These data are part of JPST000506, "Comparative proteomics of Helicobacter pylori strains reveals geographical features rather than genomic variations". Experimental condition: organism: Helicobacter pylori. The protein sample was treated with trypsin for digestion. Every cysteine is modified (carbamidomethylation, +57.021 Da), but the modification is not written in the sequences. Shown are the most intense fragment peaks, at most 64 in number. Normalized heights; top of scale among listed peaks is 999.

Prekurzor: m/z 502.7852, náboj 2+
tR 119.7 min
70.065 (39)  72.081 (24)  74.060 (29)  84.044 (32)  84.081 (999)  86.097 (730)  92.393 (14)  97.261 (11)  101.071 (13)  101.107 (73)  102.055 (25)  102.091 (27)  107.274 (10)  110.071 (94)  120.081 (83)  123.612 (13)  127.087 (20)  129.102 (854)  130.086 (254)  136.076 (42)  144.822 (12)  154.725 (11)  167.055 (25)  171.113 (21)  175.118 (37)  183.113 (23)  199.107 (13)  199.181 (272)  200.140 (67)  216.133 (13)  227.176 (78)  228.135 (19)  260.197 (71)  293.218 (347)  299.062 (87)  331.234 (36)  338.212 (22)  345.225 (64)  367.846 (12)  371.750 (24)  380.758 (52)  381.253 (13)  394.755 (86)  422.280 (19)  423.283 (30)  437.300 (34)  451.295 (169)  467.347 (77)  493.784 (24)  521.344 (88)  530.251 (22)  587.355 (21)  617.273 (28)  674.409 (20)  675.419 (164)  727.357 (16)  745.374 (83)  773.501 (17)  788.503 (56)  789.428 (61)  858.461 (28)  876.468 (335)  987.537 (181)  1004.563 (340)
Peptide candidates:
1. KSDLETAIK (0.99)
Modifications: none | Calculated mass: 1003.5550 Da | Error: +0.9 ppm | Explained intensity: 60% | Cleavages seen: 6 of 8 | Neutral mass: 1003.556 Da | Residues the ladder does not order: L4-T6
Annotation:
70.065 (39)(unknown)  72.081 (24)(unknown)  74.060 (29)(Imm-T)  84.044 (32)(Imm-E-H2O)  84.081 (999)(Imm-K-NH3)  86.097 (730)(Imm-L/I)  92.393 (14)(unknown)  97.261 (11)(unknown)  101.071 (13)(unknown)  101.107 (73)(a1)  102.055 (25)(Imm-E)  102.091 (27)(unknown)  107.274 (10)(unknown)  110.071 (94)(unknown)  120.081 (83)(unknown)  123.612 (13)(unknown)  127.087 (20)(unknown)  129.102 (854)(y1-H2O)  130.086 (254)(y1-NH3)  136.076 (42)(unknown)  144.822 (12)(unknown)  154.725 (11)(unknown)  167.055 (25)(unknown)  171.113 (21)(unknown)  175.118 (37)(unknown)  183.113 (23)(unknown)  199.107 (13)(b2-NH3)  199.181 (272)(unknown)  200.140 (67)(unknown)  216.133 (13)(b2)  227.176 (78)(unknown)  228.135 (19)(unknown)  260.197 (71)(y2)  293.218 (347)(unknown)  299.062 (87)(unknown)  331.234 (36)(y3)  338.212 (22)(unknown)  345.225 (64)(unknown)  367.846 (12)(unknown)  371.750 (24)(unknown)  380.758 (52)(unknown)  381.253 (13)(unknown)  394.755 (86)(unknown)  422.280 (19)(unknown)  423.283 (30)(unknown)  437.300 (34)(unknown)  451.295 (169)(unknown)  467.347 (77)(unknown)  493.784 (24)(parent-H2O^2)  521.344 (88)(unknown)  530.251 (22)(unknown)  587.355 (21)(unknown)  617.273 (28)(unknown)  674.409 (20)(y6)  675.419 (164)(unknown)  727.357 (16)(b7-H2O)  745.374 (83)(b7)  773.501 (17)(unknown)  788.503 (56)(unknown)  789.428 (61)(unknown)  858.461 (28)(b8)  876.468 (335)(y8)  987.537 (181)(unknown)  1004.563 (340)(parent)